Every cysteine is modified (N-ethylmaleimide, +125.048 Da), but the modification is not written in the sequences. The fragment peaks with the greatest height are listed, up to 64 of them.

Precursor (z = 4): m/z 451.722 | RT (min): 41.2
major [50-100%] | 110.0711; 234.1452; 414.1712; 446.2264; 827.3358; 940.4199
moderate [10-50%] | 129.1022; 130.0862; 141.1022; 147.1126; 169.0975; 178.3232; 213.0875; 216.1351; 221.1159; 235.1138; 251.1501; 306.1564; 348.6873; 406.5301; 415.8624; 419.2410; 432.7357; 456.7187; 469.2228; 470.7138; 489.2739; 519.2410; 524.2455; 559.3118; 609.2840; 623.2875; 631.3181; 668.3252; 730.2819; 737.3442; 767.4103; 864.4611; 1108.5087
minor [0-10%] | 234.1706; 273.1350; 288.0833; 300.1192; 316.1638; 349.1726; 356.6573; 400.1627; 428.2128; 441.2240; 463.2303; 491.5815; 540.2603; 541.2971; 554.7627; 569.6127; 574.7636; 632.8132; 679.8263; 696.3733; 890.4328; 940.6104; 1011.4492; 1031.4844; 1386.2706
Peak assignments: y1 +K 147.1126; y2 +S 234.1452; y3 +D 349.1726; y4 +P 446.2264; y5 +L 559.3118; y6 +H 696.3733; y6^2+ 348.6873; y7 +A 767.4103; y8 +P 864.4611; y8^2+ 432.7357; y9^2+ +L 489.2739; y12^2+ +GDD 632.8132; y13^2+ +A 668.3252; y14^3+ +H 491.5815; y16^3+ +AY 569.6127; b2 +PA 169.0975; b4 +YH 469.2228; b4^2+ 235.1138; b5 +A 540.2603; b7^2+ +GD 356.6573; b8 +D 827.3358; b8^2+ 414.1712; b9 +L 940.4199; b9^2+ 470.7138; b10^2+ +P 519.2410; b11 +A 1108.5087; b11^2+ 554.7627; b12^2+ +H 623.2875; b12^3+ 415.8624; b13^2+ +L 679.8263; b15^3+ +PD 524.2455; y1-H2O 129.1022; y1-NH3 130.0862; y2-H2O 216.1351; y4-H2O 428.2128; y5-H2O 541.2971; a2 141.1022; a4 441.2240; int. PD 213.0875; int. HL 251.1501; int. GDD 288.0833; int. PDS 300.1192; int. PAH 306.1564; int. LPAH 419.2410; int. HLPD 463.2303; int. PAHLPD 631.3181; H immonium 110.0711
Matches:
* PAYHAGDDLPAHLPDSK (confidence 0.99)
PTMs: none | Molecular formula: C80H118N22O26 | Theoretical neutral mass: 1802.8588 Da | Matched intensity: 85% | Measured neutral mass: 1802.859 Da | Stretches of unproven order: G6-D7

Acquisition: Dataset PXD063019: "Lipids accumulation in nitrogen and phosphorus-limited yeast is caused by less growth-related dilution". The study's record names Yarrowia lipolytica and Rhodotorula toruloides. Sample details: strain: IFO0880; material: cells; method: label-free data-dependent acquisition, Orbitrap Fusion Lumos. Enzyme used for proteolysis: trypsin. Fragmentation = HCD.